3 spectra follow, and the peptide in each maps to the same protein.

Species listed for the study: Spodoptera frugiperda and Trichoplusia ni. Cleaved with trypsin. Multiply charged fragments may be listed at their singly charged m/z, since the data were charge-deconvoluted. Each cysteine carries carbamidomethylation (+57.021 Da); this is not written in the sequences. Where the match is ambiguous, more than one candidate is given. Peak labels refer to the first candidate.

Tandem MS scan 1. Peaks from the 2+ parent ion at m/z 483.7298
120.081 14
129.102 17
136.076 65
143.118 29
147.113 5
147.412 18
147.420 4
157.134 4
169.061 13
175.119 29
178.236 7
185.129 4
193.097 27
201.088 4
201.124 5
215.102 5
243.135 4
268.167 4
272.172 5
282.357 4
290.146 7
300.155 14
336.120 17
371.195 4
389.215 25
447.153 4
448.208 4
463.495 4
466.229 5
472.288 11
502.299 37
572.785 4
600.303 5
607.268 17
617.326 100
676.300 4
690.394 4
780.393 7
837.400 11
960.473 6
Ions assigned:
617.326 → y5
136.076 → imm Y
502.299 → y4
175.119 → y1
389.215 → y3
336.120 → GYD internal
169.061 → b2-H2O
780.393 → y6
290.146 → y2
215.102 → VD internal
600.303 → y5-NH3
447.153 → b4-H2O
Match: [+42.0106]-SGYDIVDR
Estimated probability: 0.99

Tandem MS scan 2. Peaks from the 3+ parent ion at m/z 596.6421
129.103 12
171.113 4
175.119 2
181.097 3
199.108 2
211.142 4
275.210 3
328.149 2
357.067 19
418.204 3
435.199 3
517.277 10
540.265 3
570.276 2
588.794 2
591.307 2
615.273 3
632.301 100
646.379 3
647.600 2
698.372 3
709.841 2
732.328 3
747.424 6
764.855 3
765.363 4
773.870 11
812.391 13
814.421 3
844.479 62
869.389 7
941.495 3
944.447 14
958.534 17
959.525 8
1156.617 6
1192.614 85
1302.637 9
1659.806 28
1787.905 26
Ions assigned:
632.301 → b6
844.479 → y7
958.534 → y8
944.447 → b9
812.391 → b8-H2O
129.103 → y1-H2O
517.277 → b5
747.424 → y6
1156.617 → y10
171.113 → PT-CO internal
418.204 → b4
698.372 → PTEIEK internal
646.379 → y5
181.097 → PT-H2O internal
275.210 → y2
941.495 → y8-NH3
615.273 → b6-NH3
199.108 → PT internal
328.149 → PTE internal
570.276 → PTEIE internal
Match: RSSSVDPTNPTEIEKK
Estimated probability: 0.99

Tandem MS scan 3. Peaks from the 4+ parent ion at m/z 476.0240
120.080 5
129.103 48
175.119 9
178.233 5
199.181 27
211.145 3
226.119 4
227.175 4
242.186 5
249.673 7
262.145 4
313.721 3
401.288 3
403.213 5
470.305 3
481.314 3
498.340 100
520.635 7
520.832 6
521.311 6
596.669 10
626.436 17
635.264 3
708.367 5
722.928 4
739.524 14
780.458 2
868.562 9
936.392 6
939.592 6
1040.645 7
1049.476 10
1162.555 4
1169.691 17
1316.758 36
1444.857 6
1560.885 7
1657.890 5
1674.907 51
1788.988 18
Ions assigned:
498.340 → y4
1674.907 → y14
1316.758 → y11
199.181 → a2
626.436 → y5
1169.691 → y10
739.524 → y6
596.669 → y15+++
868.562 → y7
175.119 → y1
249.673 → y4++
520.635 → y13+++
1040.645 → y9
520.832 → y9++
1444.857 → y12
939.592 → y8
120.080 → imm F
1657.890 → y14-NH3
242.186 → LK internal
227.175 → b2
722.928 → y12++
1162.555 → b10
211.145 → PI internal
470.305 → y8++
401.288 → y3
481.314 → y4-NH3
313.721 → y5++
Match: IIDDKFETAELKPIIR
Estimated probability: 0.99

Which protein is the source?
Uncharacterized protein LOC113494676 isoform X1 (LOC113494676, A0A7E5VKP1, Trichoplusia ni).